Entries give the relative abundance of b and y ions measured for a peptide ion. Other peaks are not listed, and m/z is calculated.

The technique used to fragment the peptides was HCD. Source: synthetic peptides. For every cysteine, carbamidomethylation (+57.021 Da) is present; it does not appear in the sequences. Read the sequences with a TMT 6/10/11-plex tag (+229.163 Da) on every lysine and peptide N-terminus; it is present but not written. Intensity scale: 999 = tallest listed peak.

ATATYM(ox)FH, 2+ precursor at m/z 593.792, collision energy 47
156.0768 999 y1
301.2073 170 b1
303.1452 100 y2
402.2550 220 b2
473.2921 340 b3
574.3398 539 b4
737.4031 170 b5

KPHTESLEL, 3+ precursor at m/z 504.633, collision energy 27
132.1019 230 y1
261.1445 60 y2
294.2177 10 b1^2
374.2286 140 y3
411.2735 40 b3^2
461.2606 430 y4
461.7974 40 b4^2
526.3187 170 b5^2
569.8347 440 b6^2
587.4281 30 b1
626.3767 679 b7^2
690.8980 999 b8^2

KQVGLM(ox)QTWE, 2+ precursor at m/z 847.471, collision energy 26
148.0604 10 y1
334.1397 150 y2
435.1874 60 y3
492.8340 110 b5^2
563.2460 60 y4
566.3516 140 b6^2
587.4281 100 b1
630.3809 390 b7^2
680.9048 999 b8^2
710.2814 30 y5
715.4867 90 b2
773.9445 529 b9^2
814.5551 140 b3
823.3655 10 y6
871.5765 50 b4
880.3869 20 y7
984.6606 80 b5
1131.6960 50 b6
1259.7546 30 b7
1360.8022 20 b8

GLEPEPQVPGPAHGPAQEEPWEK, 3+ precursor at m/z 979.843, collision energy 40
287.1917 220 b1
376.2757 440 y1
400.2757 300 b2
505.3183 200 y2
529.3184 999 b3
626.3711 110 b4
691.3976 90 y3
755.4137 829 b5
768.8859 40 y11^2
769.9119 20 b13^2
788.4504 619 y4
852.4664 70 b6
852.9308 10 y13^2
917.4930 90 y5
929.9679 30 y15^2
979.5021 20 y16^2
980.5250 599 b7
1046.5356 70 y6
1079.5934 160 b8
1156.5791 10 y19^2
1174.5941 30 y7
1233.6677 30 b10
1245.6312 30 y8
1342.6841 50 y9
1399.7056 60 y10

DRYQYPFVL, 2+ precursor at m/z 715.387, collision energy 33
132.1019 20 y1
231.1703 90 y2
345.1971 50 b1
396.7137 50 b4^2
475.2915 80 y4
478.2454 180 b5^2
501.2982 30 b2
526.7718 420 b6^2
600.3060 999 b7^2
638.3548 20 y5
649.8402 649 b8^2
664.3616 20 b3
792.4202 50 b4
955.4835 120 b5
1085.5779 30 y8
1199.6046 130 b7
1298.6731 10 b8

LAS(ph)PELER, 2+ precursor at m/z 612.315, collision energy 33
175.1190 519 y1
304.1616 130 y2
343.2543 220 b1
414.2914 150 b2
417.2456 270 y3
581.2897 40 b3
643.3409 999 y5
807.3851 70 b5
920.4692 30 b6
1049.5117 30 b7

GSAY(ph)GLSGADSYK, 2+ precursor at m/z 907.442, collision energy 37
287.1917 310 b1
374.2237 310 b2
376.2757 759 y1
445.2608 290 b3
539.3391 240 y2
626.3711 999 y3
688.2905 210 b4
741.3980 210 y4
745.3120 200 b5
812.4351 100 y5
869.4566 220 y6
956.4886 330 y7
1002.4495 80 b8
1069.5728 50 y8
1073.4866 90 b9
1126.5941 210 y9
1188.5135 340 b10
1275.5455 30 b11
1369.6238 50 y10
1438.6089 40 b12
1440.6609 40 y11

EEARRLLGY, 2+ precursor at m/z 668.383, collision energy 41
182.0812 423 y1
239.1026 329 y2
358.2004 212 b4^2
359.2128 729 b1
424.7587 153 y7^2
436.2510 235 b5^2
488.2554 999 b2
489.2800 270 y8^2
492.7930 141 b6^2
559.2925 552 b3
577.8458 423 b8^2
621.3719 635 y5
715.3936 376 b4
777.4730 82 y6
848.5101 400 y7
977.5527 259 y8

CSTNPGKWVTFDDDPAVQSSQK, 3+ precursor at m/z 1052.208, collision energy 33
376.2757 999 y1
504.3343 94 y2
578.2806 62 b3
591.3663 94 y3
602.3314 187 b7^2
678.3984 219 y4
692.3235 219 b4
695.3711 250 b8^2
744.9053 406 b9^2
795.4291 219 b10^2
806.4570 250 y5
868.9634 125 b11^2
905.5254 62 y6
926.4768 312 b12^2
976.5625 62 y7
983.9903 312 b13^2
1041.5038 999 b14^2
1073.6152 749 y8
1090.0302 62 b15^2
1125.5487 62 b16^2
1175.0829 94 b17^2
1188.6422 94 y9
1232.1497 94 y18^2
1303.6691 125 y10

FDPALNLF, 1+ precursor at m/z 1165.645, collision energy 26
377.2386 80 b1
492.2656 999 b2
589.3184 30 b3
660.3555 200 b4
674.3872 120 y6
773.4395 380 b5
789.4141 30 y7
887.4824 460 b6
1000.5665 509 b7

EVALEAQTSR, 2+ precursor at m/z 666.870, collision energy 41
175.1190 609 y1
262.1510 170 y2
346.1721 160 y6^2
359.2128 999 b1
363.1987 110 y3
458.2812 529 b2
491.2572 70 y4
529.3184 959 b3
562.2944 599 y5
642.4024 669 b4
691.3369 120 y6
771.4450 759 b5
804.4210 130 y7
842.4821 310 b6
875.4581 270 y8
970.5406 80 b7
974.5266 310 y9
1071.5884 20 b8